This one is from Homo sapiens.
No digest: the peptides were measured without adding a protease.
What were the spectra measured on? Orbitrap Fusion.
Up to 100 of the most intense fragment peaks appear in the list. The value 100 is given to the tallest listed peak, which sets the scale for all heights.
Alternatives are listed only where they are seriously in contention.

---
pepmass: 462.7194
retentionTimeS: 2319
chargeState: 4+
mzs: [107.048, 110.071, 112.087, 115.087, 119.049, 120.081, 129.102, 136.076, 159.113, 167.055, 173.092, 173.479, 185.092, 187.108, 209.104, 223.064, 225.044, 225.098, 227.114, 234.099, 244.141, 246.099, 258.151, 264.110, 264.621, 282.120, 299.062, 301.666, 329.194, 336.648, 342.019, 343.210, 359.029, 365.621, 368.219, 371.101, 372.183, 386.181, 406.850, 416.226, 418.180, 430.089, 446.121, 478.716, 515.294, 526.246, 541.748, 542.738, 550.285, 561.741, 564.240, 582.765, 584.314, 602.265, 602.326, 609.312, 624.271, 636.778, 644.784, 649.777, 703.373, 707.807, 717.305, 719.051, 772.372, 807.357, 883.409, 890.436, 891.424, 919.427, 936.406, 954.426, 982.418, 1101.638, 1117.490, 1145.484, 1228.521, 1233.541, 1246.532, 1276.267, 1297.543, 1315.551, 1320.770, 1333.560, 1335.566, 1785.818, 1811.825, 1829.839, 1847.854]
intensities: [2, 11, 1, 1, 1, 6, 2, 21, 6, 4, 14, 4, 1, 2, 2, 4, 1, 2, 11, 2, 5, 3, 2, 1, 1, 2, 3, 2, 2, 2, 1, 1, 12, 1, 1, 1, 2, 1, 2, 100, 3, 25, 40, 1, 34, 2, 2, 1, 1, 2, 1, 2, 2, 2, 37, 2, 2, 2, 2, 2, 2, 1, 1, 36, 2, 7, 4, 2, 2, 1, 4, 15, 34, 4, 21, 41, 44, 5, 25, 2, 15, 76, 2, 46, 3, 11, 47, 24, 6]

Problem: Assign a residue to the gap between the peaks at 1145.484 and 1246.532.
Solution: The spacing comes out at 101.048. That corresponds to threonine (T), residue mass 101.048.

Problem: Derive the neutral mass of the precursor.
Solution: It comes to 1846.848 Da, via (m/z − 1.00728) × 4.

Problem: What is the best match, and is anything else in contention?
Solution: GSHSM[Oxidation]RYFYTSVSRPG, secure, 99%

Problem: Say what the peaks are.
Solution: 416.226 y4, 1315.551 b11-H2O, 1333.560 b11, 1228.521 b10-H2O, 1145.484 b9, 602.326 y6, 515.294 y5, 982.418 b8, 1246.532 b10, 136.076 immonium Y, 1117.490 a9, 954.426 a8, 173.092 y2, 110.071 immonium H, 1847.854 precursor, 159.113 int. SV-CO, 120.081 immonium F, 244.141 int. SR, 418.180 b7(2+), 258.151 y5(2+), 187.108 int. SV, 584.314 y6-H2O, 329.194 y3, 301.666 y6(2+), 336.648 b6(2+), 282.120 b3, 703.373 y7, 225.098 int. SH, 264.110 b3-H2O, 343.210 int. VSR, 707.807 b12-H2O(2+), 564.240 b9-H2O(2+), 112.087 immonium R-NH3